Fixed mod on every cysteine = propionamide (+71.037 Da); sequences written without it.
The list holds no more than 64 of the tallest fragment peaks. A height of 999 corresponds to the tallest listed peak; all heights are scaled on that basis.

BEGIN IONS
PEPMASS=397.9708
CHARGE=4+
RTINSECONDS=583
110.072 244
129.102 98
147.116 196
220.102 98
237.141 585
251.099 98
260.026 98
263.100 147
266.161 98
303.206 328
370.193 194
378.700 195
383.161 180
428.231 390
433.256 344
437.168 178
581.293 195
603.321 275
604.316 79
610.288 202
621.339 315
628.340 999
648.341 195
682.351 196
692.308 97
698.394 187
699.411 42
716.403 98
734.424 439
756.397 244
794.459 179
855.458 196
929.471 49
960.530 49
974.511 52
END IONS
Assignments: 147.116 y1, 303.206 y3, 756.397 y7, 378.700 y7++, 855.458 y8, 428.231 y8++, 628.340 y12++, 237.141 b2, 433.256 b4, 621.339 b6, 734.424 b7, 129.102 y1-H2O, 603.321 b6-H2O, 716.403 b7-H2O, 110.072 imm H
Proposed sequence: VHPVSTLVQGMHGVK
P(correct): 0.99
Runners-up: none close
Modified residues: none; Error: -0.9 ppm; Share of listed intensity explained: 65%; Protein: L-lactate dehydrogenase (ldha, A0A8C4EFY2); Position in protein: 278-292; Species: Dicentrarchus labrax; Observed mass: 1587.854 Da

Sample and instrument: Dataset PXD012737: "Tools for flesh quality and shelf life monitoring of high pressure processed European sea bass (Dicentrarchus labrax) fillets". The sample material stems from Dicentrarchus labrax. Experimental condition: run type: pooled QC. Enzyme used for proteolysis: trypsin. Measurements were performed with TripleTOF 5600 as the instrument.